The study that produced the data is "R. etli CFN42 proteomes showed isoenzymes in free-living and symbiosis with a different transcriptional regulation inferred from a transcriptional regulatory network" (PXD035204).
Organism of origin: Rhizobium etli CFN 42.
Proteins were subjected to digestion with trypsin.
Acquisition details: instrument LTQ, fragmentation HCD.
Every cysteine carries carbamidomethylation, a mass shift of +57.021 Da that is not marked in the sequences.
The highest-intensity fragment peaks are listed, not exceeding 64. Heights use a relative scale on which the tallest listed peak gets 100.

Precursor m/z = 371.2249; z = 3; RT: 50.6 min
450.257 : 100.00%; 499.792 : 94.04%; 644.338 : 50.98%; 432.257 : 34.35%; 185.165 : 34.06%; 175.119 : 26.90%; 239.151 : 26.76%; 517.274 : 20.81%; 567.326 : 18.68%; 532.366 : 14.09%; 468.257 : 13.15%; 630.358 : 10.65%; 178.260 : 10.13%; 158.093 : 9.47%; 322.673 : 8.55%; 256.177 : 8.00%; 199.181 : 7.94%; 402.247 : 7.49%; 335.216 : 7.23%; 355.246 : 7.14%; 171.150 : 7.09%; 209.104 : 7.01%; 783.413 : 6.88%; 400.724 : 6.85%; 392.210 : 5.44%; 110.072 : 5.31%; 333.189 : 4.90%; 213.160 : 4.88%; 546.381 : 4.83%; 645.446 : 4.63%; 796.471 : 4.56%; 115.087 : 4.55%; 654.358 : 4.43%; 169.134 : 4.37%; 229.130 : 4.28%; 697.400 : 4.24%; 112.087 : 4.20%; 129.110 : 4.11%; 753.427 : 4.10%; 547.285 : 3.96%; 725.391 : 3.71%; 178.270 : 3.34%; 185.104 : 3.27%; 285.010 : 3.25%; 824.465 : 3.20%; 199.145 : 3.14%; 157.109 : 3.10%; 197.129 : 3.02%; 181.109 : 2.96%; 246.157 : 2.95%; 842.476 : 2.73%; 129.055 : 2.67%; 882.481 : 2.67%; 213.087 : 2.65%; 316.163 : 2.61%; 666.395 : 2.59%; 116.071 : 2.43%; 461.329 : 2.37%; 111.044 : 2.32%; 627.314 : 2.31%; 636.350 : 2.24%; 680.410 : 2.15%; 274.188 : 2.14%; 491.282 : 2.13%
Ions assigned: 175.119: y1 +R; 246.157: y2 +A; 333.189: y3 +S; 432.257: y4 +V; 547.285: y5 +D; 644.338: y6 +P; 322.673: y6++; 400.724: y7++ +R; 450.257: y8++ +V; 499.792: y9++ +V; 213.160: b2 +IV; 680.410: b6; 157.109: y1-H2O; 158.093: y1-NH3; 229.130: y2-NH3; 316.163: y3-NH3; 627.314: y6-NH3; 783.413: y7-NH3; 392.210: y7-NH3++; 882.481: y8-NH3; 491.282: y9-NH3++; 274.188: b5-H2O++; 185.165: a2; 171.150: internal VV-CO; 199.145: internal VV; 213.087: internal PD; 256.177: internal VR; 355.246: internal VVR; 468.257: internal VRPD; 112.087: Imm-R-NH3
Peptide: IVVRPDVSAR
Certainty: 99%
Chemical formula: C48H86N16O14
Precursor error: +1.7 ppm
Cleavages seen: 9 of 9
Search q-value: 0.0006
Protein: UvrABC system protein A (uvrA, Q2K8E5)
Residues: 210-219
Species: Rhizobium etli
Order taken from the database: none